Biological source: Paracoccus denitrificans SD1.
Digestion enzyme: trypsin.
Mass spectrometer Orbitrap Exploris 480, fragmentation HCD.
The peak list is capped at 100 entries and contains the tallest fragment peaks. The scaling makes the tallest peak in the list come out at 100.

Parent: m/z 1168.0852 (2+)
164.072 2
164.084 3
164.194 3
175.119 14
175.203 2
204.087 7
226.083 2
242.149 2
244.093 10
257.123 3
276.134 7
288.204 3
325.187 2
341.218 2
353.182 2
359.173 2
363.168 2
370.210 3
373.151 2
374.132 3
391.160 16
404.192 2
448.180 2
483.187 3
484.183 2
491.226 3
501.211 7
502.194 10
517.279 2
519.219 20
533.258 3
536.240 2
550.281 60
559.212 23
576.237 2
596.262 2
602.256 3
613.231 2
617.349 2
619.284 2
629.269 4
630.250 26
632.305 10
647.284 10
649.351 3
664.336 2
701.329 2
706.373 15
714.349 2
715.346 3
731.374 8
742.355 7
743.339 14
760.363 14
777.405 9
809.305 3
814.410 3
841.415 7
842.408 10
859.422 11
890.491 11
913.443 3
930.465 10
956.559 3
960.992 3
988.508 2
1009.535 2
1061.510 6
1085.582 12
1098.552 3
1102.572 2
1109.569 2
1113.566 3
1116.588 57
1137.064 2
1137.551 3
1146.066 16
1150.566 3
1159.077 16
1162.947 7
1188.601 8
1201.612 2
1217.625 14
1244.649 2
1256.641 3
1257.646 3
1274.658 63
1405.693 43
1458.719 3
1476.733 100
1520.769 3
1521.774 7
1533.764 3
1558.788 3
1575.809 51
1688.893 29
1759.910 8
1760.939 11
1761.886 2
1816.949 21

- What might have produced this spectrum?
  QDFQGALVAMGTPELAGVPFMR
Est. probability: 99%
Alternatives: none

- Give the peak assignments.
  175.119 y1 +R, 550.281 y4 +PFM, 649.351 y5 +V, 706.373 y6 +G, 777.405 y7 +A, 890.491 y8 +L, 1116.588 y10 +PE, 1217.625 y11 +T, 1274.658 y12 +G, 1405.693 y13 +M, 1476.733 y14 +A, 1575.809 y15 +V, 1688.893 y16 +L, 1759.910 y17 +A, 1816.949 y18 +G, 244.093 b2 +QD, 391.160 b3 +F, 519.219 b4 +Q, 576.237 b5 +G, 647.284 b6 +A, 760.363 b7 +L, 859.422 b8 +V, 930.465 b9 +A, 1061.510 b10 +M, 533.258 y4-NH3, 1256.641 y12-H2O, 1257.646 y12-NH3, 1458.719 y14-H2O, 226.083 b2-H2O, 373.151 b3-H2O, 374.132 b3-NH3, 501.211 b4-H2O, 502.194 b4-NH3, 559.212 b5-NH3, 629.269 b6-H2O, 630.250 b6-NH3, 742.355 b7-H2O, 743.339 b7-NH3, 841.415 b8-H2O, 842.408 b8-NH3, 913.443 b9-NH3, 363.168 a3, 491.226 a4, 619.284 a6, 1159.077 precursor-H2O++, 242.149 internal-GAL, 257.123 internal-QGA, 276.134 internal-FQ, 325.187 internal-AGVP, 341.218 internal-GALV, 359.173 internal-VAMG, 370.210 internal-QGAL, 404.192 internal-FQGA, 448.180 internal-DFQG

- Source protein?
  Thiolase (Pden_4819, A1BBI6), residues 59 to 80.